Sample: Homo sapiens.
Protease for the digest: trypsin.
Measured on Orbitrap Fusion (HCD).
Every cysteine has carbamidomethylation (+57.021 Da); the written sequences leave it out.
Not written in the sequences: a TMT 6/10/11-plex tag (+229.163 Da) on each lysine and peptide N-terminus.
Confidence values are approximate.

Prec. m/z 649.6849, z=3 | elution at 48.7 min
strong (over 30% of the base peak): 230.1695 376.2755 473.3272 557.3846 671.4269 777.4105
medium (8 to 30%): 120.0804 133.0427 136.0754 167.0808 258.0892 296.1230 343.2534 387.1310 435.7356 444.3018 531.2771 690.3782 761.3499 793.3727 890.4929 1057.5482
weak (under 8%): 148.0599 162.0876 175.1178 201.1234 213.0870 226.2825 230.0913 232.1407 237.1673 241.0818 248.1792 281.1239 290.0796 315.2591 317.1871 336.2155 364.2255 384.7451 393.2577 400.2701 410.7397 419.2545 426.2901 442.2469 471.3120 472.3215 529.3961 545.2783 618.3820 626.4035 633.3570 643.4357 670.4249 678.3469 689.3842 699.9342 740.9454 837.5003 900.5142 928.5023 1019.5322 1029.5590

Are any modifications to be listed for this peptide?
No, none.

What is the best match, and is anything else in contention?
LTINPCEISGCPK - 99%

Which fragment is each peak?
376.28 [y1] | 473.33 [y2] | 237.17 [y2++] | 633.36 [y3] | 690.38 [y4] | 777.41 [y5] | 890.49 [y6] | 1019.53 [y7] | 343.25 [b1] | 444.30 [b2] | 557.38 [b3] | 671.43 [b4] | 928.50 [b6] | 1057.55 [b7] | 426.29 [b2-H2O] | 315.26 [a1] | 643.44 [a4] | 900.51 [a6] | 1029.56 [a7] | 201.12 [int(IS)] | 258.09 [int(PC)] | 290.08 [int(CE)] | 387.13 [int(PCE)] | 133.04 [immonium C(cam)] | 230.17 [intact tag]

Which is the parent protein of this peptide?
Proteasome activator complex subunit 4 (PSME4, Q14997), residues 1222 to 1234.

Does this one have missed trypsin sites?
None.